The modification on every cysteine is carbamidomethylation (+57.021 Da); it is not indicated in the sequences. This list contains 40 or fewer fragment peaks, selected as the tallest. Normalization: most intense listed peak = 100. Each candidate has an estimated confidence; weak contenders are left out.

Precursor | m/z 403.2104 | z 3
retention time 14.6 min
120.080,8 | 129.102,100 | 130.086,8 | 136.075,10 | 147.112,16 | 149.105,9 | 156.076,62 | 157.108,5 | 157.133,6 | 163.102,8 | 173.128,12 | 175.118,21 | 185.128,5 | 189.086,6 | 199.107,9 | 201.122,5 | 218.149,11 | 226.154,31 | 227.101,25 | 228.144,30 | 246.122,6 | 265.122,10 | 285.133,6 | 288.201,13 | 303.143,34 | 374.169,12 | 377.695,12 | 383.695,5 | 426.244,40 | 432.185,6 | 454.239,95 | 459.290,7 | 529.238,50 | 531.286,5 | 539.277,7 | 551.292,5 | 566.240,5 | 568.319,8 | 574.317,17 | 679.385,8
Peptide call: RAPEPKPEFH, 0.99
Modified residues: none | Molecular formula: C55H82N16O15 | Error: -4.3 ppm | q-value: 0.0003 | Protein match: Titin (Ttn, A2ASS6) | Taxon: Mus musculus | Precursor neutral mass: 1206.609 Da
Identified fragments: Imm-F (120.080), y1+ (156.076), b3++ (163.102), int. PE-CO (199.107), int. PK (226.154), int. PE (227.101), b2+ (228.144), y4++ (265.122), y2-H2O+ (285.133), y2+ (303.143), int. PEF (374.169), y6++ (377.695), a4+ (426.244), y3+ (432.185), b4+ (454.239), y4+ (529.238), b5+ (551.292), b6+ (679.385)

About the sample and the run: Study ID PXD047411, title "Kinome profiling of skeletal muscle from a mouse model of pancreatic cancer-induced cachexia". The sample material stems from Mus musculus. The study examines how pancreatic cancer-induced cachexia changes the active kinome of skeletal muscle. Mice received orthotopic pancreatic cancer cells or a sham surgery. Quadriceps muscle was collected when tumour-bearing mice showed cachexia and was profiled by kinase inhibitor bead enrichment and LC-MS/MS. The sample: strain: C57BL/6J; material: quadriceps muscle; extract: multiplexed kinase inhibitor bead enrichment. For digestion, trypsin was used. The instrument was Q Exactive HF, and the fragmentation method was HCD.